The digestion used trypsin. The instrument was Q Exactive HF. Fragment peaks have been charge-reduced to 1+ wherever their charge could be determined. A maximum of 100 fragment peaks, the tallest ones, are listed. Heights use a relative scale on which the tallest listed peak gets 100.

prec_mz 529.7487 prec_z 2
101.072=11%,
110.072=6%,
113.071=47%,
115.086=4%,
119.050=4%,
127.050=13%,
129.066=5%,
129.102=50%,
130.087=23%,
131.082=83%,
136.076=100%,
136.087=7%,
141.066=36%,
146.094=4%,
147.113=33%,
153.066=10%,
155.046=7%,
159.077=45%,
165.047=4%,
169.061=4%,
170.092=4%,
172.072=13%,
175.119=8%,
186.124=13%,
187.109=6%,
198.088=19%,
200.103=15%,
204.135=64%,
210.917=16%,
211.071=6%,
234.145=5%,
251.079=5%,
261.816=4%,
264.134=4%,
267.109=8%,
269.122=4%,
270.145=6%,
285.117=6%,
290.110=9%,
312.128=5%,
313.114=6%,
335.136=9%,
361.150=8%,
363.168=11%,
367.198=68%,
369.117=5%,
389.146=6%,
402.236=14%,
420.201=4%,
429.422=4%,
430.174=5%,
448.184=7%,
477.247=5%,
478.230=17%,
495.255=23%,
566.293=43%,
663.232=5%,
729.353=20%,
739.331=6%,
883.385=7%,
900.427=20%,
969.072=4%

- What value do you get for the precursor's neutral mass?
  1057.483 Da, from (m/z − 1.00728) × 2.

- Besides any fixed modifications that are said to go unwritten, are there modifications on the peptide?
  No, none to report.

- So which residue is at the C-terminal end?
  Lysine, i.e. K.

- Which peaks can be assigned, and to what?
  147.113 [y1 +K]; 204.135 [y2 +G]; 367.198 [y3 +Y]; 495.255 [y4 +Q]; 566.293 [y5 +A]; 729.353 [y6 +Y]; 900.427 [y8 +GN]; 159.077 [b2 +GT]; 129.102 [y1-H2O]; 130.087 [y1-NH3]; 186.124 [y2-H2O]; 187.109 [y2-NH3]; 477.247 [y4-H2O]; 478.230 [y4-NH3]; 141.066 [b2-H2O]; 198.088 [b3-H2O]; 312.128 [b4-H2O]; 313.114 [b4-NH3]; 131.082 [a2]; 172.072 [GN internal]; 200.103 [AQ internal]; 335.136 [GNY internal]; 363.168 [YAQ internal]; 101.072 [immonium Q]; 136.076 [immonium Y]

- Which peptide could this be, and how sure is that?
  GTGNYAQYGK (confident, 99%)

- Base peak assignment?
  Ion: immonium Y. m/z: 136.076. Corresponds to the immonium ion of tyrosine.